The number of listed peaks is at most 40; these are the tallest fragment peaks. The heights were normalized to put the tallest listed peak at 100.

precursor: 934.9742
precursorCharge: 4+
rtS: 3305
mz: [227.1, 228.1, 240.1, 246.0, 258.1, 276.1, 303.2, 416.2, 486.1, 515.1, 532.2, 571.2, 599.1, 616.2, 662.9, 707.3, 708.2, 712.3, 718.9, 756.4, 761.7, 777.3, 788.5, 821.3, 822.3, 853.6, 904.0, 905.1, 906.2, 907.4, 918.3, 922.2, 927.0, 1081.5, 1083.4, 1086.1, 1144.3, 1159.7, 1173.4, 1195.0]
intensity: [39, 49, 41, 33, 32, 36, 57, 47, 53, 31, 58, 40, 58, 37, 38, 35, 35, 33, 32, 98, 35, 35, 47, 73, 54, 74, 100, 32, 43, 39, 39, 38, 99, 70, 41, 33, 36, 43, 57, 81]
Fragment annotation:
* 227.1 = b2
* 276.1 = y2
* 532.2 = y4
* 707.3 = b6
* 821.3 = b7
* 1081.5 = b9
* 1086.1 = y18^2+
* 1173.4 = b21^2+
Possible peptides: {"ILTEHLNIFVGLTDEAQHAEIMVEKEEDQKEK": "90%"}
PTMs: none
Formula: C163H262N42O56S
Monoisotopic mass: 3735.8666 Da
Intensity explained: 21%
Backbone bonds with an ion: 8 of 31
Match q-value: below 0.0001
Source protein: DNA-directed RNA polymerase subunit alpha (rpoA, P20429)
Organism: Bacillus subtilis
Precursor neutral mass: 3735.868 Da

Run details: Derived from Bacillus subtilis subsp. subtilis NCIB 3610 = ATCC 6051 = DSM 10. Recorded for this sample: strain: NCIB 3610; material: pellicle biofilm cells; time: 32 h. The digesting enzyme was trypsin. Peptides were fragmented with HCD. Fragments were measured at unit resolution, so match them within 0.5 m/z.